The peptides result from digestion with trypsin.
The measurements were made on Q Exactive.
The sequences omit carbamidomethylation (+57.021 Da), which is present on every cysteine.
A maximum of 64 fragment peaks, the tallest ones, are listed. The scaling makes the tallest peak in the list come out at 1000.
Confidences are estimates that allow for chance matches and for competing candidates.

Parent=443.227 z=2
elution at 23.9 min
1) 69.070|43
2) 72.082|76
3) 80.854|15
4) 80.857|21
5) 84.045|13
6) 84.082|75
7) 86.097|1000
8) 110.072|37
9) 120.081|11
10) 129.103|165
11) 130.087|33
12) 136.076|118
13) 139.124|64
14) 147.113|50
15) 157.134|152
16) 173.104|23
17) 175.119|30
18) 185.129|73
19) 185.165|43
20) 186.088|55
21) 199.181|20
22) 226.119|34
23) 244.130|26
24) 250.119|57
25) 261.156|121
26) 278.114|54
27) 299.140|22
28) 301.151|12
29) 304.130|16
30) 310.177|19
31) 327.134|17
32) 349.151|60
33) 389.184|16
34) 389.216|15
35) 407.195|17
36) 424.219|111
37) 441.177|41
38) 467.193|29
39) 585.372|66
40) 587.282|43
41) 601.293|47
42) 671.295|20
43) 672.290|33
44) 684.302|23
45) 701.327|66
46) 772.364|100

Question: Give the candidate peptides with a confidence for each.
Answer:
- IANYYNK (confidence 0.99)

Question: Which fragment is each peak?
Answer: 86.097 imm. L/I, 129.103 y1-H2O, 157.134 a2, 261.156 y2, 136.076 imm. Y, 424.219 y3, 772.364 y6, 84.082 imm. K-NH3, 185.129 b2, 701.327 y5, 349.151 int(ANY), 250.119 int(NY-CO), 186.088 int(AN), 278.114 int(NY), 147.113 y1, 587.282 y4, 441.177 int(NYY), 130.087 y1-NH3, 244.130 y2-NH3, 684.302 y5-NH3, 299.140 int(YY-CO), 407.195 y3-NH3, 327.134 int(YY)

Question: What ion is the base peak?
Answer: The identity of the m/z 86.097 peak is imm. L/I: the immonium ion of leucine or isoleucine.

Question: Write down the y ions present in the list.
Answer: y1, y2, y3, y4, y5 and y6.

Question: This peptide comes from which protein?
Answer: Signal recognition particle-docking protein FtsY (ftsY, A0A0B7GXF9, Treponema phagedenis), residues 108 to 114.